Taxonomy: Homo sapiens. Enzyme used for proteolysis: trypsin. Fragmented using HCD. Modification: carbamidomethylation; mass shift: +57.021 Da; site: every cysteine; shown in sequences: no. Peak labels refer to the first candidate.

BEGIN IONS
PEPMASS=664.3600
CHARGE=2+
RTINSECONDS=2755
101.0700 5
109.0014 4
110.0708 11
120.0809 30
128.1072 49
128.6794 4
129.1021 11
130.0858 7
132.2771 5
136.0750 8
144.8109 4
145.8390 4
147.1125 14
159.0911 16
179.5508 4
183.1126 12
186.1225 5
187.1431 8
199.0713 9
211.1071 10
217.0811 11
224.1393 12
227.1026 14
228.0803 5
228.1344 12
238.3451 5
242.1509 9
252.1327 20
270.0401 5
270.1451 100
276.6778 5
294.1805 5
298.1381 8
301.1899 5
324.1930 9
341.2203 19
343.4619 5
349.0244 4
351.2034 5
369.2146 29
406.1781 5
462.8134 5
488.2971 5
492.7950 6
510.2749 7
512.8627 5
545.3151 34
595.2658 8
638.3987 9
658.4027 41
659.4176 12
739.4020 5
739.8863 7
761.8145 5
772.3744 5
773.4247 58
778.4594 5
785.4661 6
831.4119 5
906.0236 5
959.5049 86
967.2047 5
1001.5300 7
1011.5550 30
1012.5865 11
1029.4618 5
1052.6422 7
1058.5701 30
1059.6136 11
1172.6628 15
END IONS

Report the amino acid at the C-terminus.
Lysine, written K.

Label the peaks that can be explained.
m/z 147.11: y1
m/z 488.30: y4
m/z 545.32: y5
m/z 658.40: y6
m/z 773.42: y7
m/z 959.50: y8
m/z 1058.57: y9
m/z 270.15: b2
m/z 369.21: b3
m/z 129.10: y1-H2O
m/z 130.09: y1-NH3
m/z 252.13: b2-H2O
m/z 351.20: b3-H2O
m/z 128.11: a1
m/z 242.15: a2
m/z 341.22: a3
m/z 228.13: internal IGG
m/z 101.07: Imm-Q
m/z 159.09: Imm-W

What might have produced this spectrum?
[+42.0106]-LNVWDIGGQRK 99%

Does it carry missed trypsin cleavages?
1 left uncut: after R10.

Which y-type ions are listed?
y1, y4, y5, y6, y7, y8 and y9.